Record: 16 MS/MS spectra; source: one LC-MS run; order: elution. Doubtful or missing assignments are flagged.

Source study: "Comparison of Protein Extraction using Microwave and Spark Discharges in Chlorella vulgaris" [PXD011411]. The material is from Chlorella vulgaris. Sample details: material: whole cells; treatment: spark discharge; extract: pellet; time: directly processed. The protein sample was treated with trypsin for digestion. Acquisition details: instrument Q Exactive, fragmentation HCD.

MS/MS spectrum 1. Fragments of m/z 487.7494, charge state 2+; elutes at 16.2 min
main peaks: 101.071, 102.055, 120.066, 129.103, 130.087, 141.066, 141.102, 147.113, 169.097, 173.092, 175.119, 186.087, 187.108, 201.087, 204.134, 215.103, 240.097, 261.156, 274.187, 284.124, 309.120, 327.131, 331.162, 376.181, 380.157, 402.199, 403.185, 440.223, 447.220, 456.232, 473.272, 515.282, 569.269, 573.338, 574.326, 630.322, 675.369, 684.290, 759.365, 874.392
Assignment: EAAEAAAAAAK with an M+1 precursor
Est. probability: 45%
Not ruled out: QQRNWNK with an M+1 precursor (prob. 10%)
Different peptides fit this precursor.
Measured neutral mass: 973.484 Da (M+1 peak)
Annotated peaks for the leading candidate: a1 (102.055); y1-H2O (129.103); y1-NH3 (130.087); y1 (147.113); a2 (173.092); b2 (201.087); y7 (573.338)

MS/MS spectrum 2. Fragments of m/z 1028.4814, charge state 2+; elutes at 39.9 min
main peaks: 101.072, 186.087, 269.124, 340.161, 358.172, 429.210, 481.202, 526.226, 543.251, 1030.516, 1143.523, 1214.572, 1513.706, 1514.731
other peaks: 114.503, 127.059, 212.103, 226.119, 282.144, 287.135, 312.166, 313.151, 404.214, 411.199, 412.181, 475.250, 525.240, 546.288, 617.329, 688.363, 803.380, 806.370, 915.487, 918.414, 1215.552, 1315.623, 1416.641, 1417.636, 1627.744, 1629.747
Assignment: [Carbamidomethyl]-AGTAANPTTAPQDDAAAAGAEK
Est. probability: 40%
Measured neutral mass: 2054.948 Da
Annotated peaks: a1 (101.072); b2 (186.087); int NP (212.103); int PQ (226.119); b3-H2O (269.124); b3 (287.135); int NPT (313.151); b4-H2O (340.161); b4 (358.172); y4 (404.214); b5-H2O (411.199); int APQD (412.181); b5 (429.210); y5 (475.250); b6-H2O (525.240); b6-NH3 (526.226); b6 (543.251); y6 (546.288); y7 (617.329); y8 (688.363); y9 (803.380); y10 (918.414); y12 (1143.523); y13 (1214.572); y14 (1315.623); y15 (1416.641); y15 M+1 (1417.636); y16 (1513.706); y17 (1627.744)

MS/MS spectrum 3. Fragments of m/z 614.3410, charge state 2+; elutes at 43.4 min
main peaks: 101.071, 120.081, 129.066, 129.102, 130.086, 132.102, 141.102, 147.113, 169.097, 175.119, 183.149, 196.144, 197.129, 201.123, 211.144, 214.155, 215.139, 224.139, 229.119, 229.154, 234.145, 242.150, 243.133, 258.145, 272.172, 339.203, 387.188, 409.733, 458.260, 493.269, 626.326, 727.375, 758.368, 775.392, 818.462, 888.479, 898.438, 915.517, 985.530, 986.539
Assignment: QLPLQQGEVSK with an M+1 precursor
Est. probability: 99%
Measured neutral mass: 1226.667 Da (M+1 peak)
Annotated peaks: a1 (101.071); y1-H2O (129.102); y1-NH3 (130.086); y1 (147.113); a2 (214.155); b2-H2O (224.139); y2 (234.145); b2 (242.150); b3 (339.203); y9++ (493.269); y7-NH3 (758.368); y7 (775.392); y8 (888.479); y9 (985.530); y9 M+1 (986.539)

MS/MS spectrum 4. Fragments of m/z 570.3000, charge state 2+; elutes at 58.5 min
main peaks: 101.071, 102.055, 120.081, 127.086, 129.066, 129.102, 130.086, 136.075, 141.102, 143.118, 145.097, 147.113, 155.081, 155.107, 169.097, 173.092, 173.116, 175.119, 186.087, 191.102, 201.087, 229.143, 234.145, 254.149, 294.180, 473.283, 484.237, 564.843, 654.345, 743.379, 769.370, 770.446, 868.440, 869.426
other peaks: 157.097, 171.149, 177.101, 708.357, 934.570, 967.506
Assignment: ATVVDGLSYSK
Est. probability: 99%
Error: -1.4 ppm; Measured neutral mass: 1138.585 Da
Annotated peaks: y1-H2O (129.102); y1-NH3 (130.086); immonium Y (136.075); a2 (145.097); y1 (147.113); b2-H2O (155.081); b2 (173.092); y2 (234.145); b3-H2O (254.149); y4 (484.237); y6 (654.345); y7 (769.370); y8 (868.440); y9 (967.506)

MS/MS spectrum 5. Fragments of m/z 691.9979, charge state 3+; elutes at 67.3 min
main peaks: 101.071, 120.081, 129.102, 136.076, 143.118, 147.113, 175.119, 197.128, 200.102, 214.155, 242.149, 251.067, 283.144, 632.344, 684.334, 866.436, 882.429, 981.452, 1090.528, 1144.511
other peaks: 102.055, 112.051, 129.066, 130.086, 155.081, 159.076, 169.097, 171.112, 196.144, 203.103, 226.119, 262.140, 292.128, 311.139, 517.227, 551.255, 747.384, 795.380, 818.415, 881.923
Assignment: YFSGDKEGVGGGTADTGLVDK with an M+1 precursor
Est. probability: 90%
Measured neutral mass: 2072.972 Da (M+1 peak)
Annotated peaks: immonium E (102.055); immonium F (120.081); y1-H2O (129.102); y1-NH3 (130.086); immonium Y (136.076); int GL-CO (143.118); y1 (147.113); int GT (159.076); int GL (171.112); y2 (262.140); a2 (283.144); int FSG (292.128); b2 (311.139); y7 (747.384); y8 (818.415); y19++ (881.923); y19++ M+1 (882.429); y12 (1090.528)

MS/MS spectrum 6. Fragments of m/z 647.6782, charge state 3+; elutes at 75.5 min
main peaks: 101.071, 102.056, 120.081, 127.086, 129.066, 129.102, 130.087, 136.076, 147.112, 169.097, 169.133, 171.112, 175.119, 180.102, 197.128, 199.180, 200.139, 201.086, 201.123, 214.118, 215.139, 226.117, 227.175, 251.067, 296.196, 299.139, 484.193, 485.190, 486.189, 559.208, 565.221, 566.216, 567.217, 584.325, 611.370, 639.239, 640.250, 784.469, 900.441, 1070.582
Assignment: IM[Oxidation]NVIGEPVDEKGPINAK with an M+1 precursor
Est. probability: 60%
Measured neutral mass: 1940.013 Da (M+1 peak)
Annotated peaks: immonium E (102.056); y1-H2O (129.102); y1-NH3 (130.087); y1 (147.112); b2-CH4SO (197.128); y2-H2O (200.139); y2-NH3 (201.123); y11++ (584.325); y10 (1070.582)

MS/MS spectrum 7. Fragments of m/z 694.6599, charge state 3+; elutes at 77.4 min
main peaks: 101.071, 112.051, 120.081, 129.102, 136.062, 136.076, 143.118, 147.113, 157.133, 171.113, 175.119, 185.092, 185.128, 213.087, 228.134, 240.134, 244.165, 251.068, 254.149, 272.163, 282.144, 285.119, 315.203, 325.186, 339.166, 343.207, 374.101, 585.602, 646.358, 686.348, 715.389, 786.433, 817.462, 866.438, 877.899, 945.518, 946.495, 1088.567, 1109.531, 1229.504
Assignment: IPDPTAQKPEDWDEDAPR with an M+2 precursor
Est. probability: 55%
Measured neutral mass: 2080.958 Da (M+2 peak)
Annotated peaks: immonium Q (101.071); y1 (175.119); y3 (343.207); y15+++ (585.602); y15++ (877.899); y10 (1229.504)

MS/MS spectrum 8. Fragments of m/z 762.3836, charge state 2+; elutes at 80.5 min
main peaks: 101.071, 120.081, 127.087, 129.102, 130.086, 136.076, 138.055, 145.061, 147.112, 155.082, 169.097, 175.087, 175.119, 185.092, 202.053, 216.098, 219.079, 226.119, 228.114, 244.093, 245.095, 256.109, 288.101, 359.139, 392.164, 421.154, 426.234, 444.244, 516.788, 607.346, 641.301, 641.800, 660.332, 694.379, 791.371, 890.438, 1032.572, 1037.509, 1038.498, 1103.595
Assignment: AM[Oxidation]W[Oxidation]APGALSPSYLK
Est. probability: 40%
Measured neutral mass: 1522.753 Da
Annotated peaks: y1-H2O (129.102); y1-NH3 (130.086); immonium Y (136.076); y1 (147.112); b2-CH4SO (155.082); b2 (219.079); int APG (226.119); b3 (421.154); int PGALS (426.234); y10++ (516.788); y5 (607.346); y6 (694.379); y10 (1032.572); b11-CH4SO (1037.509)

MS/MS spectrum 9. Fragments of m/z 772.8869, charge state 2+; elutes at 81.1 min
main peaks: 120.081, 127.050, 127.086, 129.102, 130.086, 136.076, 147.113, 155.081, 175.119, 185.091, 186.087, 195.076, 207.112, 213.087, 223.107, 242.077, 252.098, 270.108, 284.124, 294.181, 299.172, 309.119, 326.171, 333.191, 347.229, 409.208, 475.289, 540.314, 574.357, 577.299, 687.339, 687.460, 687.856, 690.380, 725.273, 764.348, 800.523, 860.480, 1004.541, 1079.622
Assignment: [Carbamidomethyl]-NPGSQGSGILPADFK
Est. probability: 60%
Measured neutral mass: 1543.759 Da
Annotated peaks: immonium F (120.081); int PG-CO (127.086); y1-H2O (129.102); y1-NH3 (130.086); y1 (147.113); int PG (155.081); int QG (186.087); b2-NH3 (252.098); int PAD (284.124); y2 (294.181); b3-NH3 (309.119); y3 (409.208); y5 (577.299); y6 (690.380); y8 (860.480); y10 (1004.541)

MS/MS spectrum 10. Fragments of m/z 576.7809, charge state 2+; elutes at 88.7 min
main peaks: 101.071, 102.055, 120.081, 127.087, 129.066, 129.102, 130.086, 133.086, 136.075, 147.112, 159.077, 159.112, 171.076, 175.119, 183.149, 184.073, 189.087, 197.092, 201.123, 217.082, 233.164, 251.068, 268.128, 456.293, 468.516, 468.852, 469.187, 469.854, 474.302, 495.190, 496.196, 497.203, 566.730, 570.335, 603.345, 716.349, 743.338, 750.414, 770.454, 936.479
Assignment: TDN[Deamidated]AFEVLSR
Est. probability: 95%
Error: +1.2 ppm; Measured neutral mass: 1151.547 Da
Annotated peaks: immonium E (102.055); immonium F (120.081); y1 (175.119); a2 (189.087); b2 (217.082); y4-H2O (456.293); y4 (474.302); y5 (603.345); y6 (750.414); y8 (936.479)

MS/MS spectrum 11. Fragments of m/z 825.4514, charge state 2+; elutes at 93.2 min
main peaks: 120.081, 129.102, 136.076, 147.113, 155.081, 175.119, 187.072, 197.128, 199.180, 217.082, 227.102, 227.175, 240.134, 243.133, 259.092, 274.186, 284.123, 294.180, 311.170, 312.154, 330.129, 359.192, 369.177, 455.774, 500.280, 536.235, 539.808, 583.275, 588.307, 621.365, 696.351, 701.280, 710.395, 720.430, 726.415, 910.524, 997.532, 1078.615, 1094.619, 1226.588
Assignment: LLEEAPSPVLTPEVR
Est. probability: 70%
Measured neutral mass: 1648.888 Da
Annotated peaks: y1 (175.119); a2 (199.180); b2 (227.175); y2 (274.186); int EEA (330.129); y8++ (455.774); y4 (500.280); y8 (910.524); y10 (1094.619)

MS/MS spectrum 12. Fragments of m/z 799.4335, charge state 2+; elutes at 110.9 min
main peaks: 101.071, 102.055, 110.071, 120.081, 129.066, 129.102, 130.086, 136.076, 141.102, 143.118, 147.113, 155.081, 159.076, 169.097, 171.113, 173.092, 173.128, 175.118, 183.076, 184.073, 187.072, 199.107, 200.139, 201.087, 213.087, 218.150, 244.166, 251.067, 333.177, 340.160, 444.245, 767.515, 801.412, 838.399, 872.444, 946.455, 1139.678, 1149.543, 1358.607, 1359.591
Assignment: EAEQGSDIPGLILVR with an M+1 precursor
Est. probability: 70%
Measured neutral mass: 1596.852 Da (M+1 peak)
Annotated peaks: immonium Q (101.071); a1 (102.055); a2 (173.092); y1 (175.118); b2-H2O (183.076); b2 (201.087); y7 (767.515); y11 (1139.678)

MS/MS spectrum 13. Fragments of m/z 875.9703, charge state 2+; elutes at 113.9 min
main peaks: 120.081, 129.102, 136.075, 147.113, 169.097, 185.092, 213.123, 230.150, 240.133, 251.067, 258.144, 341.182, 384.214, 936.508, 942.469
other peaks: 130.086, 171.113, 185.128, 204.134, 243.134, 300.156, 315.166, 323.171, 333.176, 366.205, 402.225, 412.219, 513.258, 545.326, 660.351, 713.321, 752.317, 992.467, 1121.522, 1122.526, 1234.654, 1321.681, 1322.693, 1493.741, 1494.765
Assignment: [Carbamidomethyl]-VTTASGLQYIDLVEGK
Est. probability: 40%
Measured neutral mass: 1749.926 Da
Annotated peaks: a1 (129.102); y1-NH3 (130.086); immonium Y (136.075); y1 (147.113); int GL (171.113); y2 (204.134); a2 (230.150); b2-H2O (240.133); b2 (258.144); y3-H2O (315.166); y3 (333.176); b3-H2O (341.182); b4-H2O (412.219); y5 (545.326); y6 (660.351); y8 (936.508); y11 (1234.654); y12 (1321.681); y12 M+1 (1322.693)

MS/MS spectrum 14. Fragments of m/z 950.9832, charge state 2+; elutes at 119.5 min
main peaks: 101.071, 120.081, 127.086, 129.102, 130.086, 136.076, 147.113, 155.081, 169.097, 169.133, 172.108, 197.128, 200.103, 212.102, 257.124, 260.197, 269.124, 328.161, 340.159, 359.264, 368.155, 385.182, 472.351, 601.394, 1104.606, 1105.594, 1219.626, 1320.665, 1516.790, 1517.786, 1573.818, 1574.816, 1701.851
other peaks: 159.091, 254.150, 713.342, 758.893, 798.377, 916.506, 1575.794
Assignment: [Carbamidomethyl]-AAGAGPVTDSTWEELVLK
Est. probability: 60%
Measured neutral mass: 1899.952 Da
Annotated peaks: a1 (101.071); int GP-CO (127.086); y1-H2O (129.102); y1-NH3 (130.086); y1 (147.113); int GP (155.081); immonium W (159.091); int PV-CO (169.133); a2 (172.108); int PV (197.128); b2 (200.103); int GPV (254.150); b3 (257.124); y2 (260.197); b4 (328.161); y3 (359.264); b5 (385.182); y4 (472.351); y5 (601.394); y13++ (758.893); y7 (916.506); y9 (1104.606); y10 (1219.626); y11 (1320.665); y13 (1516.790); y13 M+1 (1517.786); y14 (1573.818); y14 M+1 (1574.816); y16 (1701.851)

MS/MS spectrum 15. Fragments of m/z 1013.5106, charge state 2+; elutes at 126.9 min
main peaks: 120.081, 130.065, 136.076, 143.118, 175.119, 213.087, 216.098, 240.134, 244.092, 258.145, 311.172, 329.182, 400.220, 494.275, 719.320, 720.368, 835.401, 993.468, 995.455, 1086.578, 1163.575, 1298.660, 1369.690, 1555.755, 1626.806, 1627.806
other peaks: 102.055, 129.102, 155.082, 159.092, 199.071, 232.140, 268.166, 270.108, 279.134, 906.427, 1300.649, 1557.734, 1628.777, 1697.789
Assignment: [Carbamidomethyl]-LSAAAGEAPDEQLEELLGR
Est. probability: 70%
Measured neutral mass: 2025.007 Da
Annotated peaks: immonium E (102.055); a1 (143.118); y1 (175.119); int PD (213.087); y2 (232.140); b2-H2O (240.134); b2 (258.145); b3-H2O (311.172); b3 (329.182); b4 (400.220); y9 (1086.578); y11 (1298.660); y12 (1369.690); y14 (1555.755); y15 (1626.806); y15 M+1 (1627.806)

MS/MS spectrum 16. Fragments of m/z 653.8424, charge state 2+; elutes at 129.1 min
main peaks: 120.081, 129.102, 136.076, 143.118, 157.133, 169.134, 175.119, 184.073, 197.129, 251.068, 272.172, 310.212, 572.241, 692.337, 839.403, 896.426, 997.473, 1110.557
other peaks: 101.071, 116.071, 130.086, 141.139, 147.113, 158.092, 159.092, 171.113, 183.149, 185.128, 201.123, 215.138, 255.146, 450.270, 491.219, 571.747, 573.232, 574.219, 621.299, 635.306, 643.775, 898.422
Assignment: [Delta:H(2)C(2)]-VAITGFGSFEPR
Est. probability: 85%
Error: -1.1 ppm; Measured neutral mass: 1305.670 Da
Annotated peaks: immonium F (120.081); int AI-CO (157.133); y1-NH3 (158.092); a2 (169.134); y1 (175.119); int AI (185.128); b2 (197.129); int IT (215.138); y2-NH3 (255.146); y2 (272.172); b3 (310.212); b5-H2O (450.270); y6 (692.337); y7 (839.403); y8 (896.426); y9 (997.473); y10 (1110.557)